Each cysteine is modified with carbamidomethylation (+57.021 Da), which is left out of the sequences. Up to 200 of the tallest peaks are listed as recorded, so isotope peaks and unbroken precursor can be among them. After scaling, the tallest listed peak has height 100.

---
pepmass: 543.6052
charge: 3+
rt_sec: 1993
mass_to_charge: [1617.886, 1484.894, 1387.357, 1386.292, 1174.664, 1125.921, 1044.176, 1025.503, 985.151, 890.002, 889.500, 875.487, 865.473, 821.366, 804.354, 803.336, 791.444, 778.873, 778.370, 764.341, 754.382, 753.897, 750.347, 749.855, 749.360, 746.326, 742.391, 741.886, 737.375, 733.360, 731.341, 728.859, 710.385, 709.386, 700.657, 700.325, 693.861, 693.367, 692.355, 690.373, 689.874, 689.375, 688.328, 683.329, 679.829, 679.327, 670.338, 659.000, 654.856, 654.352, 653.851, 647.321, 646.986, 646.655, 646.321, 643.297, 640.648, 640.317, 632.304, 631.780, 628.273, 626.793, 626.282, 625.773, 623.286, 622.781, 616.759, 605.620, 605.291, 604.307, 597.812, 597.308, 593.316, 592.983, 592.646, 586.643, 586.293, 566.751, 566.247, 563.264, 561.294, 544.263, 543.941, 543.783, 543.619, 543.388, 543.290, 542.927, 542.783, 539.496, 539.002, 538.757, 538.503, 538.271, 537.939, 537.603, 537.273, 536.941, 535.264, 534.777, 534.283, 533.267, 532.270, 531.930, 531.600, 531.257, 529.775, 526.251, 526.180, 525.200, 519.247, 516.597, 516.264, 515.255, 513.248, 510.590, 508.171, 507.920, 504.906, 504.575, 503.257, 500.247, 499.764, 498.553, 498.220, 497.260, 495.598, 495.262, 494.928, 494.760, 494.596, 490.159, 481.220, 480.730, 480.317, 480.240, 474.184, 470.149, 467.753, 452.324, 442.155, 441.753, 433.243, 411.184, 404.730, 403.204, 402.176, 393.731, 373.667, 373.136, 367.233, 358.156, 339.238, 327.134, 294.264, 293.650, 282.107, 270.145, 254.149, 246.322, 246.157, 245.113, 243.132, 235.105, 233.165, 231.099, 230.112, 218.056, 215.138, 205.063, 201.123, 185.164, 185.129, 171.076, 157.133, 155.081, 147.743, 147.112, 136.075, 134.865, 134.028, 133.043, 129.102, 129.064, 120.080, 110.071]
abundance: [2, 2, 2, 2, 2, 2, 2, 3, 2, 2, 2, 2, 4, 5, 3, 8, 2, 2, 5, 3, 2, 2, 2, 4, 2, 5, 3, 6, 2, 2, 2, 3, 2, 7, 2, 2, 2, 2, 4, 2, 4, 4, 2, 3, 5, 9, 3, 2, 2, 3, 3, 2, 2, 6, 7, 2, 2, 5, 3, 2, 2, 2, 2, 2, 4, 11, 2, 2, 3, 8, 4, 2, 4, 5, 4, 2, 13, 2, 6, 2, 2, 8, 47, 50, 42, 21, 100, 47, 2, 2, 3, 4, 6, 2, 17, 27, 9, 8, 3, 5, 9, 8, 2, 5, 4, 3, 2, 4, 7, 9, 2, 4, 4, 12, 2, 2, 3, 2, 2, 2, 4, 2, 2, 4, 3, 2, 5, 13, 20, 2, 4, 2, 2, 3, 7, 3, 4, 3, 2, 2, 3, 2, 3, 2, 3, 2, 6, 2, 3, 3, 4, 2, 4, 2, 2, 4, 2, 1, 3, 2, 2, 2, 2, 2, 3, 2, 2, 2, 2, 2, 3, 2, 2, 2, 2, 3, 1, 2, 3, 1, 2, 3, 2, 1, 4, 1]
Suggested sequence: GPVLLDNVGCAGTEAR
Certainty: high, 99%
Next best: none
Mods: only the fixed ones
Molecular formula: C67H113N21O24S
Calculated mass: 1627.7988 Da
Precursor error: -3.1 ppm
Explained intensity: 23%
Precursor neutral mass: 1627.794 Da
Peak assignments: precursor-H2O+++ at 537.603 | precursor-H2O+++ isotope at 537.939 | y6-H2O+ at 586.293 | y5-H2O+ at 515.255 | y12-H2O++ at 622.781 | y13-H2O++ at 679.327 | y5+ at 533.267 | y8-H2O+ at 803.336 | y6+ at 604.307 | b5+ at 480.317 | b7+ at 709.386 | y8-H2O++ at 402.176 | y11-H2O++ at 566.247 | y8+ at 821.366 | y7-H2O+ at 746.326 | y13-H2O++ isotope at 679.829 | y12-H2O++ isotope at 623.286 | b9+ at 865.473 | b4+ at 367.233 | y6-H2O++ at 293.650 | a4+ at 339.238 | b7-NH3+ at 692.355 | b10+ at 1025.503 | b2+ at 155.081 | b3+ at 254.149 | immonium C(cam) at 133.043 | y7+ at 764.341 | y7-H2O++ at 373.667 | y14-H2O++ at 728.859 | y13++ at 688.328 | y8++ at 411.184 | y11-H2O++ isotope at 566.751 | a5+ at 452.324 | b7+ isotope at 710.385 | precursor-H2O+++ 2nd isotope at 538.271 | y4-NH3++ at 230.112 | y2+ at 246.157

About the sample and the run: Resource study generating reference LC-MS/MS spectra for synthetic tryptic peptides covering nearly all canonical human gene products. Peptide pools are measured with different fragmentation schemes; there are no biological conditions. Conditions of this sample: run type: standard. Fragmentation was carried out by HCD. Material: synthetic peptides.